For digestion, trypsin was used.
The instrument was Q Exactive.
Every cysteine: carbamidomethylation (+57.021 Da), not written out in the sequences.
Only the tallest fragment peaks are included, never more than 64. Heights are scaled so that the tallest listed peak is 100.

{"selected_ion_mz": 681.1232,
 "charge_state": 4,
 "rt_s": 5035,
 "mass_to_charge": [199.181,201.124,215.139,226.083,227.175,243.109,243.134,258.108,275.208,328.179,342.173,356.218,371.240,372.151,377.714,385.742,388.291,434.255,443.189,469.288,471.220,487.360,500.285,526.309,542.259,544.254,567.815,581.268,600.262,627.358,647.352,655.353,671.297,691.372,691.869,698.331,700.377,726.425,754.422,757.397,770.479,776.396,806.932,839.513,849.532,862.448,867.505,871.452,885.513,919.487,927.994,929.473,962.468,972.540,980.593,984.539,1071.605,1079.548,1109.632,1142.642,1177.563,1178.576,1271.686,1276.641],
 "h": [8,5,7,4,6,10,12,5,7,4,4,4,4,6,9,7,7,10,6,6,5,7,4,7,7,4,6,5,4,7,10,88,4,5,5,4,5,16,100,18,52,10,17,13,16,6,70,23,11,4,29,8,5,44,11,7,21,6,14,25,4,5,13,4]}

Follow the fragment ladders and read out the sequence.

Charge 4+ and m/z 681.1232 put the neutral mass of the precursor at 2720.464 Da.

y ions, from the C-terminus, starting at water plus a proton (19.018):
y2 275.208: +256.190 = tentatively K + K
y3 388.291: +113.083 = L/I
y4 487.360: +99.069 = V
y? 770.479: +283.119 = a gap, perhaps P + W
y? 885.513: +115.034 = D
y? 972.540: +87.027 = S
y? 1071.605: +99.065 = V
y? 1142.642: +71.037 = A
y? 1271.686: +129.044 = E
MH+ exceeds the last y ion by 1449.78, corresponding to a gap, not read here

b ions, from the N-terminus, starting at a proton (1.007):
b? 469.288: +468.281 = a gap, not read here
b? 526.309: +57.021 = G
b? 655.353: +129.044 = E
b? 754.422: +99.069 = V
b? 867.505: +113.083 = L/I
b? 980.593: +113.088 = L/I
b? 1109.632: +129.039 = E

Between the cleavages of b 1109.632 and y 1271.686, by the precursor mass: 341.16 = a gap, not read here

These singly charged ions give only part of the sequence: {468.281}GEVLLE{341.16}EAVSD{283.119}VL{256.190}. Each L may be isoleucine.

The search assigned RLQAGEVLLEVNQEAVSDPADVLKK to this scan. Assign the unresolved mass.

RLQA accounts for the 468.281 gap (calc. 468.281).
VNQ accounts for the 341.16 gap (calc. 341.170).
PAD accounts for the 283.119 gap (calc. 283.117).
KK accounts for the 256.190 gap (calc. 256.190).
Whole peptide: calculated 2720.471 Da, measured 2720.464.

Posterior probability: 99%
Matched peaks: y2 at 275.208 | y3 at 388.291 | y4 at 487.360 | y7 at 770.479 | y7(2+) at 385.742 | y8 at 885.513 | y9 at 972.540 | y10 at 1071.605 | y11 at 1142.642 | y12 at 1271.686 | y13(2+) at 700.377 | y14(2+) at 757.397 | y15(2+) at 806.932 | y16(2+) at 871.452 | y17(2+) at 927.994 | y18(2+) at 984.539 | b4 at 469.288 | b5 at 526.309 | b6 at 655.353 | b6(2+) at 328.179 | b7 at 754.422 | b7(2+) at 377.714 | b8 at 867.505 | b8(2+) at 434.255 | b9 at 980.593 | b10 at 1109.632 | y13-H2O(2+) at 691.372 | y13-NH3(2+) at 691.869 | y16-H2O(2+) at 862.448 | y17-NH3(2+) at 919.487 | a6 at 627.358 | a7 at 726.425 | a8 at 839.513 | internal-LL-CO at 199.181 | internal-LE-CO at 215.139 | internal-LL at 227.175 | internal-NQ at 243.109 | internal-LE at 243.134 | internal-QE at 258.108 | internal-LLE at 356.218 | internal-NQE at 372.151 | internal-NQEA at 443.189 | internal-EVNQ at 471.220